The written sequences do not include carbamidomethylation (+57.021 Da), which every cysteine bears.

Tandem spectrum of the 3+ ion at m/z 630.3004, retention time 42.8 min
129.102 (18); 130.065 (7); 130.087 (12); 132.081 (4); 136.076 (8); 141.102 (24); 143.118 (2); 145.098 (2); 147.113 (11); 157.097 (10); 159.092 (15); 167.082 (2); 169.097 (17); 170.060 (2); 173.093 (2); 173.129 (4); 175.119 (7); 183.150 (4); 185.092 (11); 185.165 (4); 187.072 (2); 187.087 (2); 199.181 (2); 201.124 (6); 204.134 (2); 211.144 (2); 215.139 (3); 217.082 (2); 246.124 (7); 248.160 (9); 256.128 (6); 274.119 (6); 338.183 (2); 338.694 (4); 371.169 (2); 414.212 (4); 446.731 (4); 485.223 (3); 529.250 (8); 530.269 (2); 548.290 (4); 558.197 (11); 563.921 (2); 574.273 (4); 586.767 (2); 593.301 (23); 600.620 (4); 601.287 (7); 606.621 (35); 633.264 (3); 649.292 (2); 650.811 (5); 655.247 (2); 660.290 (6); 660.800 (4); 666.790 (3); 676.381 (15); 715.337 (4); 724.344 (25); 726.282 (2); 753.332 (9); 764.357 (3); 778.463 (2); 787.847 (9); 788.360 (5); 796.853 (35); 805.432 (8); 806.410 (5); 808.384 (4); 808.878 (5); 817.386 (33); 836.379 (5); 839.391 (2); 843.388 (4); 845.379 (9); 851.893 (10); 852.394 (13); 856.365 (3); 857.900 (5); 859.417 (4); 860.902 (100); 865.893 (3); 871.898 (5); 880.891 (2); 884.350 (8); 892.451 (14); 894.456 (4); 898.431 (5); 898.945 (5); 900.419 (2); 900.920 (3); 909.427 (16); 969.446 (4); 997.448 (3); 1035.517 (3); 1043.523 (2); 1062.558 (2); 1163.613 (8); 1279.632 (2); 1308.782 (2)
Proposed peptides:
- APSWFDTGLSEMRLEK, carrying a sodium ion in place of a proton (+21.982 Da) at an undetermined site 0.90
Species: Homo sapiens
Measured neutral mass: 1887.879 Da
Peaks accounted for: 860.902 y14++, 606.621 y15+++, 817.386 y13++, 724.344 y12++, 141.102 a2, 129.102 y1-H2O, 169.097 b2, 909.427 y15++, 159.092 immonium W, 676.381 y5, 892.451 y7, 852.394 y14-NH3++, 130.087 y1-NH3, 558.197 SWFD(na) internal, 185.092 PS internal, 147.113 y1, 851.893 y14-H2O++, 157.097 PS-CO internal, 1163.613 y10, 805.432 y6, 884.350 b8, 246.124 SW-CO internal, 256.128 b3, 274.119 SW internal, 201.124 LS internal, 871.898 b15++, 650.811 y11++, 808.878 y13-NH3++, 446.731 y7++, 173.129 LS-CO internal, 715.337 y12-H2O++, 338.694 y5++, 969.446 a9, 574.273 y14+++, 808.384 y13-H2O++, 997.448 b9, 900.920 y15-NH3++, 856.365 a8, 900.419 y15-H2O++, 1062.558 y9, 217.082 SE internal, 726.282 b6, 655.247 PSWFD(na) internal, 167.082 PS-H2O internal, 371.169 PSW internal

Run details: Sample from Homo sapiens. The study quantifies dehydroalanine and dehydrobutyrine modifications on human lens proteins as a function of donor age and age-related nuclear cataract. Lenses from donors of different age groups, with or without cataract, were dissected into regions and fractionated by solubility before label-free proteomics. Conditions of this sample: material: lens fiber cells; extract: urea-insoluble fraction. The peptides result from digestion with trypsin. Spectra were acquired by HCD fragmentation; the instrument was Q Exactive.